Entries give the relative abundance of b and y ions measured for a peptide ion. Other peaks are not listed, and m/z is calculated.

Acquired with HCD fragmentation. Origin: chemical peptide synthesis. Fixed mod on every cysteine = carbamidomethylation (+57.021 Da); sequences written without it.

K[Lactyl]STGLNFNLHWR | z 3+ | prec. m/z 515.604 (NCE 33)
175.119 <100> = y1
249.632 <9> = y3(2+)
288.155 <20> = b2
361.198 <53> = y2
493.751 <17> = y7(2+)
498.257 <48> = y3
578.804 <12> = y9(2+)
611.341 <25> = y4
629.328 <12> = y10(2+)
672.844 <15> = y11(2+)
673.352 <16> = b6
725.384 <54> = y5
872.453 <36> = y6
986.495 <48> = y7

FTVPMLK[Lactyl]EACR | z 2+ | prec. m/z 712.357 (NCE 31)
175.119 <25> = y1
249.123 <100> = b2
335.150 <1> = y2
348.192 <3> = b3
445.245 <6> = b4
445.246 <6> = b7(2+)
535.229 <1> = y4
576.285 <3> = b5
979.470 <1> = y7
1018.528 <2> = b8

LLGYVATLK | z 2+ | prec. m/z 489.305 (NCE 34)
147.113 <16> = y1
227.175 <20> = b2
260.197 <16> = y2
284.197 <5> = b3
361.245 <18> = y3
432.282 <18> = y4
531.350 <13> = y5
694.413 <9> = y6
751.435 <100> = y7
864.519 <18> = y8

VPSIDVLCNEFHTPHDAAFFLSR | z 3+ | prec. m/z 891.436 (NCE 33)
175.119 <9> = y1
197.128 <15> = b2
262.151 <4> = y2
284.160 <14> = b3
375.235 <4> = y3
397.245 <2> = b4
512.271 <21> = b5
522.303 <6> = y4
532.270 <13> = y9(2+)
580.796 <8> = y10(2+)
611.340 <3> = b6
631.320 <3> = y11(2+)
669.372 <6> = y5
699.849 <4> = y12(2+)
706.337 <2> = b12(2+)
724.424 <2> = b7
740.409 <6> = y6
756.861 <1> = b13(2+)
773.383 <4> = y13(2+)
811.446 <33> = y7
837.905 <3> = y14(2+)
884.455 <1> = b8
894.926 <6> = y15(2+)
926.473 <18> = y8
931.431 <2> = b16(2+)
966.949 <9> = b17(2+)
974.942 <21> = y16(2+)
1002.468 <2> = b18(2+)
1031.484 <24> = y17(2+)
1063.532 <7> = y9
1081.018 <14> = y18(2+)
1127.540 <2> = b10
1138.531 <17> = y19(2+)
1160.585 <100> = y10
1195.073 <7> = y20(2+)
1238.589 <19> = y21(2+)
1261.632 <26> = y11
1274.609 <2> = b11
1287.116 <5> = y22(2+)
1398.691 <14> = y12
1411.667 <1> = b12
1512.715 <1> = b13
1545.760 <5> = y13
1674.802 <2> = y14
1788.845 <2> = y15
1948.876 <1> = y16

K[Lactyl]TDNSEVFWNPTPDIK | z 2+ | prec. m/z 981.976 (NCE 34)
147.113 <16> = y1
260.197 <36> = y2
302.171 <21> = b2
417.198 <14> = b3
472.277 <100> = y4
531.241 <9> = b4
573.324 <6> = y5
618.273 <9> = b5
670.377 <69> = y6
747.316 <6> = b6
784.420 <41> = y7
846.384 <7> = b7
970.499 <17> = y8
1117.568 <34> = y9
1216.636 <16> = y10
1345.679 <10> = y11
1432.711 <12> = y12
1661.781 <9> = y14

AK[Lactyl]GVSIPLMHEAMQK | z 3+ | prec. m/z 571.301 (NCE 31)
147.113 <39> = y1
258.145 <16> = b5(2+)
272.160 <65> = b2
275.171 <11> = y2
329.182 <27> = b3
363.213 <2> = b7(2+)
372.179 <11> = y6(2+)
406.212 <1> = y3
428.250 <9> = b4
437.699 <6> = y7(2+)
477.249 <28> = y4
494.241 <7> = y8(2+)
542.768 <69> = y9(2+)
599.310 <3> = y10(2+)
606.292 <11> = y5
628.366 <3> = b6
642.826 <2> = y11(2+)
653.845 <1> = b12(2+)
692.360 <5> = y12(2+)
719.365 <2> = b13(2+)
720.871 <12> = y13(2+)
725.419 <1> = b7
743.350 <17> = y6
783.394 <2> = b14(2+)
874.391 <21> = y7
969.544 <3> = b9
987.475 <4> = y8
1084.528 <100> = y9
1197.612 <1> = y10
1235.645 <1> = b11
1284.644 <2> = y11